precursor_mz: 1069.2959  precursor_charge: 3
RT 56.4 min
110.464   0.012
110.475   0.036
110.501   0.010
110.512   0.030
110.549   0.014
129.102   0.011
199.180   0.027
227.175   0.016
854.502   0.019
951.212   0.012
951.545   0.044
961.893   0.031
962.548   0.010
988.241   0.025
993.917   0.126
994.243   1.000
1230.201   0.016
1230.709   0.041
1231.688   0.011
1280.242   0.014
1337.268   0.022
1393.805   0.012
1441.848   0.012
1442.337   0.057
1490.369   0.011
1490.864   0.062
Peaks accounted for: 129.102 [y(1)-H2O], 199.180 [a(2)], 227.175 [b(2)], 1230.201 [y(21)²⁺], 1230.709 [y(21)²⁺ M+1], 1441.848 [y(25)²⁺], 1490.369 [y(26)²⁺]
Proposed sequence: LLPPLNVSEEEIQQALAIIRRVLKTYAK (confidence 60%)

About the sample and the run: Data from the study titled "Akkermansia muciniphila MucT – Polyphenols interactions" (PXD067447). Sample organism: Akkermansia muciniphila ATCC BAA-835. Digestion: trypsin. Mass spectrometer: Orbitrap Exploris 480. Fragmentation method: HCD.